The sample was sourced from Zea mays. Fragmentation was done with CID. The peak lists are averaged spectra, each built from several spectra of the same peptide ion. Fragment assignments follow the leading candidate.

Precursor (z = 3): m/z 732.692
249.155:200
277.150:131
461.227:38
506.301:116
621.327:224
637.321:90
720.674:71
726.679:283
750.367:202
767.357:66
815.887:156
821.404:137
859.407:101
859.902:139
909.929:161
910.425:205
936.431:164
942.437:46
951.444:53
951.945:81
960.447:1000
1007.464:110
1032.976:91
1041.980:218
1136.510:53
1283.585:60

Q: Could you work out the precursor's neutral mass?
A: 2195.054 Da, the result of (m/z minus 1.00728) times 3.

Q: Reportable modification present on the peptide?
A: Negative.

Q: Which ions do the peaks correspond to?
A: 506.301 is y_4 | 621.327 is y_5 +D | 750.367 is y_6 +E | 821.404 is y_7 +A | 936.431 is y_8 +D | 1007.464 is y_9 +A | 1136.510 is y_10 +E | 1283.585 is y_11 +F | 767.357 is y_13^2+ +HL | 815.887 is y_14^2+ +P | 859.407 is y_15^2+ +S | 909.929 is y_16^2+ +T | 960.447 is y_17^2+ +T | 1041.980 is y_18^2+ +Y | 277.150 is b_2 +LY | 951.444 is y_17-18^2+ | 951.945 is y_17-17^2+ | 1032.976 is y_18-18^2+ | 461.227 is b_4-18 | 249.155 is a_2 | 726.679 is precursor-18^3+ | 859.902 is y_15^2+ 13C | 910.425 is y_16^2+ 13C

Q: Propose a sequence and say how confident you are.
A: LYTTSPHLFEADAEDAFIR - confident

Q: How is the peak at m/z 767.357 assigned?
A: m/z 767.357 is identified as y_13^2+, representing the last 13 residues (HLFEADAEDAFIR), charge 2+.

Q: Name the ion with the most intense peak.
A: m/z 960.447 is due to y_17^2+, that is, the last 17 residues (TTSPHLFEADAEDAFIR), charge 2+.